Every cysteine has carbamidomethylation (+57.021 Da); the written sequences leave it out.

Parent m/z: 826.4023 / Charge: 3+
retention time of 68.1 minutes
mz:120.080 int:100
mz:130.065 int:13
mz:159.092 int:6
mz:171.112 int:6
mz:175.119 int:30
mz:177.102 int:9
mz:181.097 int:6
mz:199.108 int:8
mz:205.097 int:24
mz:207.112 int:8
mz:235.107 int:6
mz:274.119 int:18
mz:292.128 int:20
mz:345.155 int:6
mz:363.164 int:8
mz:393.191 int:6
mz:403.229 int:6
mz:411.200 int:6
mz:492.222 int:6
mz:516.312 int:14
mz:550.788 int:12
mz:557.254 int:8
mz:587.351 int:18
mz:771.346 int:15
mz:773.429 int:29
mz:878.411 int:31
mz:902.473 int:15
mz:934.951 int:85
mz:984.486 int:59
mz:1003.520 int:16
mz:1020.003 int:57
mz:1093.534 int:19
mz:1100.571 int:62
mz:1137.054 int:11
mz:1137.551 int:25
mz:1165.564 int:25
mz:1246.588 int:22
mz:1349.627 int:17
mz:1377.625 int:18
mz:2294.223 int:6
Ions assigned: no assignments
Hits: no peptide assigned
Neutral mass: 2476.185 Da

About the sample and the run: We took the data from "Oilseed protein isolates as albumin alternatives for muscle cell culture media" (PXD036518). Sample details: organism: Glycine max; material: soybean protein isolate; extract: alkaline extraction, acid precipitation, soluble at pH 7.2, ultrafiltration 3 kDa. The enzyme used for digestion was trypsin. The spectra come from Orbitrap Exploris 480, and fragmentation was by HCD.